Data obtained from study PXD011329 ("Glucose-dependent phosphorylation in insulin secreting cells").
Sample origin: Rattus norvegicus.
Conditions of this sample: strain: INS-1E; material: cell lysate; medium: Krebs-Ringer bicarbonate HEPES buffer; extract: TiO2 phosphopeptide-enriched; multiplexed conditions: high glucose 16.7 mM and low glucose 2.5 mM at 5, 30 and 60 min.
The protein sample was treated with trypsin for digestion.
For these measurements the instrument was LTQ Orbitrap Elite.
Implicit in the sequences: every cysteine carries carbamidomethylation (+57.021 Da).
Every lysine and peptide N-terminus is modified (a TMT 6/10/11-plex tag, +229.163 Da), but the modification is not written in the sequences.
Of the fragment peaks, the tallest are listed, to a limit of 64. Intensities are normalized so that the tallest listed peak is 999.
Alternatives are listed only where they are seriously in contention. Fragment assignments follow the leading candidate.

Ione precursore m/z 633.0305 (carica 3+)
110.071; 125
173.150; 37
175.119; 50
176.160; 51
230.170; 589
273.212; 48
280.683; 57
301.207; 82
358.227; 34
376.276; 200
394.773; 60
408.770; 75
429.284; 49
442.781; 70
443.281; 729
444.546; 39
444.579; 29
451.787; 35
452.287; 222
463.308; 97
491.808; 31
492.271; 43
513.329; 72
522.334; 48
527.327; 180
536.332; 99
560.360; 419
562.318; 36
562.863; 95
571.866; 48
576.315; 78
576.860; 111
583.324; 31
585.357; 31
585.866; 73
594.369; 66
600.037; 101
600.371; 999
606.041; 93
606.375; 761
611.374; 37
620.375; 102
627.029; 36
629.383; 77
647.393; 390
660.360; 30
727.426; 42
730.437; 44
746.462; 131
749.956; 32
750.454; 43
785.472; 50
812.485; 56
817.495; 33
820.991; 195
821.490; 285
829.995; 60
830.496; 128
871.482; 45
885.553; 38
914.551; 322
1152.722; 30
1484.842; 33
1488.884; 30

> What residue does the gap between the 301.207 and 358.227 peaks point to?
Taking the difference yields 57.020, in agreement with glycine (G), residue mass 57.021.

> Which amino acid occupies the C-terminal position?
Lysine (K)

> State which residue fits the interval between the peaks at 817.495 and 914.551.
Subtraction gives 97.056, which matches the residue mass of proline (P) (97.053).

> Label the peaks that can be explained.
[(230.170, "intact tag"), (273.212, "a1"), (280.683, "y3 2+"), (301.207, "b1"), (358.227, "b2"), (376.276, "y1"), (408.770, "b4 2+"), (443.281, "b5-H3PO4 2+"), (463.308, "y2"), (491.808, "b6-H3PO4 2+"), (492.271, "b5 2+"), (527.327, "b7-H3PO4 2+"), (560.360, "y3"), (576.315, "b7 2+"), (576.860, "b8-H3PO4 2+"), (600.371, "parent-H3PO4 3+"), (620.375, "b9-H3PO4 2+"), (627.029, "parent-H2O 3+"), (629.383, "y4-H2O"), (647.393, "y4"), (660.360, "b9-H2O 2+"), (746.462, "y5"), (749.956, "y11-H3PO4 2+"), (750.454, "y11-H3PO4 2+ iso1"), (817.495, "y6"), (885.553, "b5-H3PO4"), (914.551, "y7"), (1152.722, "b8-H3PO4")]

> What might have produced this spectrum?
AGTKS(+79.97)PAVSPSK
Assignment confidence: confident
Other possibilities: none close

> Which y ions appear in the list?
y1, y2, y3, y4, y5, y6 and y7.